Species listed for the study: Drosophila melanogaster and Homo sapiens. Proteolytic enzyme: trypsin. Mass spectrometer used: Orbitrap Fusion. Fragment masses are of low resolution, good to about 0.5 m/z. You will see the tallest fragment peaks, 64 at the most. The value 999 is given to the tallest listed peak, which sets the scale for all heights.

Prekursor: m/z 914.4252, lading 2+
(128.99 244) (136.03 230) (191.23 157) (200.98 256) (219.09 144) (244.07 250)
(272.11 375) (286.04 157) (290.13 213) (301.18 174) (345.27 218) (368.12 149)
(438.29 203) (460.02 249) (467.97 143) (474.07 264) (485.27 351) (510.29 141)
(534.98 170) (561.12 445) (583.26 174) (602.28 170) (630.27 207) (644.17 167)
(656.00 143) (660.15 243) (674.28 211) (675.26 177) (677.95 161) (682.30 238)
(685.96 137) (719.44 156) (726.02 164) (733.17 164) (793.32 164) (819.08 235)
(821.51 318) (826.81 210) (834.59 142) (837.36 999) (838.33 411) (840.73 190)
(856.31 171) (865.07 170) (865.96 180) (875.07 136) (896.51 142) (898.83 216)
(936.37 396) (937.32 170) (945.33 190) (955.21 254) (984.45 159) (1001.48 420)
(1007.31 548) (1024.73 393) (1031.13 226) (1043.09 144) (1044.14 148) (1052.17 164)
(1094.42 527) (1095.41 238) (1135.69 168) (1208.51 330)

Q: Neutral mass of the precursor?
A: Subtract 1.00728 from the m/z and multiply the result by 2: 1826.836 Da.

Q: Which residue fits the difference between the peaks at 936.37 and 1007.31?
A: They sit 70.94 apart, and that matches alanine (A) (residue mass 71.04).

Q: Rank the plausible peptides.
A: MSASDQNSAVYLTDTPK
Confidence: 99%

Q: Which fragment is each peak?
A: 128.99 y1-H2O; 136.03 immonium Y; 200.98 b2-H2O; 219.09 b2; 244.07 y2; 272.11 b3-H2O; 290.13 b3; 345.27 y3; 460.02 y4; 474.07 b5-H2O; 561.12 y5; 674.28 y6; 837.36 y7; 838.33 y7 13C; 936.37 y8; 937.32 y8 13C; 1007.31 y9; 1094.42 y10; 1095.41 y10 13C; 1208.51 y11

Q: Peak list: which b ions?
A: b2 and b3.

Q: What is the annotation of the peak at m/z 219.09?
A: m/z 219.09 represents b2, namely the first 2 residues (MS), charge 1+.

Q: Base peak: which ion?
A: m/z 837.36 corresponds to y7, i.e. the last 7 residues (YLTDTPK), charge 1+.

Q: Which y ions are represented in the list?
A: y2, y3, y4, y5, y6, y7, y8, y9, y10 and y11.